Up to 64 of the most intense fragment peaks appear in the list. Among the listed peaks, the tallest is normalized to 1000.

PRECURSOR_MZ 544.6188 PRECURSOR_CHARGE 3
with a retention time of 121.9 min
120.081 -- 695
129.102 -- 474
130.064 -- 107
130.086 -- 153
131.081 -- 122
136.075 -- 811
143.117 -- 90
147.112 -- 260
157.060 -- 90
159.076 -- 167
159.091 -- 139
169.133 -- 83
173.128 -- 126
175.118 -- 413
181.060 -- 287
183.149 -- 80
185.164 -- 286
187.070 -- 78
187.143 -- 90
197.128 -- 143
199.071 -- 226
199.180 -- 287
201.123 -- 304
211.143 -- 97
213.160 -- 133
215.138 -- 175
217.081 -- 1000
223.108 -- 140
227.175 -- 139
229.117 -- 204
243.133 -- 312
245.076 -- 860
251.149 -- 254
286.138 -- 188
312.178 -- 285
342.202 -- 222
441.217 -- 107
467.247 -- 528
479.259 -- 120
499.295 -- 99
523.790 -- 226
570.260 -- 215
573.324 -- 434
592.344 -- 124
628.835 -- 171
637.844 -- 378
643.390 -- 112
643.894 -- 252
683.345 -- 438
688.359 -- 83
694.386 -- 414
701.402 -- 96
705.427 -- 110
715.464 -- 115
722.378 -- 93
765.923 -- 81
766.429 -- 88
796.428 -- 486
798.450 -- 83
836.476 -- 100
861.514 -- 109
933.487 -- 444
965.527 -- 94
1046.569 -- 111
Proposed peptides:
#1 DELEVIHLIEEHR (0.99)
PTMs: none
Explained intensity: 59%
Backbone bonds with an ion: 11 of 12
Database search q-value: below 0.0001
Protein: RNA-binding protein RO60 (RO60, P10155)
Organism: Homo sapiens
Measured neutral mass: 1630.835 Da
Order not shown by the fragments: D1-E2
Ions assigned: 175.118 y1 | 185.164 VI-CO internal | 199.180 LI-CO internal | 201.123 EV-CO internal | 213.160 VI internal | 215.138 EL-CO internal | 217.081 a2 | 227.175 LI internal | 229.117 EV internal | 243.133 EL internal | 245.076 b2 | 251.149 IH internal | 312.178 y2 | 342.202 LEV internal | 441.217 y3 | 467.247 y7++ | 479.259 EVIH internal | 523.790 y8++ | 570.260 y4 | 573.324 y9++ | 628.835 y10-H2O++ | 637.844 y10++ | 683.345 y5 | 694.386 y11++ | 796.428 y6 | 933.487 y7 | 1046.569 y8

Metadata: Species listed for the study: Homo sapiens and Mus musculus. Cleaved with trypsin. Spectra from Q Exactive.